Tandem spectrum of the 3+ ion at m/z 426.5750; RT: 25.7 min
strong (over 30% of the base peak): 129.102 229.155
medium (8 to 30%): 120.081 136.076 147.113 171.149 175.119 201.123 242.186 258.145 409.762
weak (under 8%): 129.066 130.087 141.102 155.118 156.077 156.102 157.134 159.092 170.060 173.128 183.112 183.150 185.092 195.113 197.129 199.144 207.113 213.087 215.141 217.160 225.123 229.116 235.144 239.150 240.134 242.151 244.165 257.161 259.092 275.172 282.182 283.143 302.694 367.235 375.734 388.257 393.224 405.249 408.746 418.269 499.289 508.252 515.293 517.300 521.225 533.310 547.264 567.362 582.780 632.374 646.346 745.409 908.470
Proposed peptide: GALKYVEELQK (50%) / GALKYVEEIQK (50%)
I/L variants: identical fragment masses.
Precursor neutral mass: 1276.703 Da
Labelled peaks for the first candidate: 147.113 y1; 275.172 y2; 388.257 y3; 517.300 y4; 646.346 y5; 745.409 y6; 908.470 y7; 129.066 b2; 242.151 b3; 533.310 b5; 632.374 b6; 129.102 y1-H2O; 130.087 y1-NH3; 257.161 y2-H2O; 258.145 y2-NH3; 499.289 y4-H2O; 515.293 b5-H2O; 405.249 LKY internal; 521.225 YVEE internal; 136.076 Y immonium

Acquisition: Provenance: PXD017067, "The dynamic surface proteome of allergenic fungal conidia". Protein cleavage by trypsin. Instrument used: Q Exactive.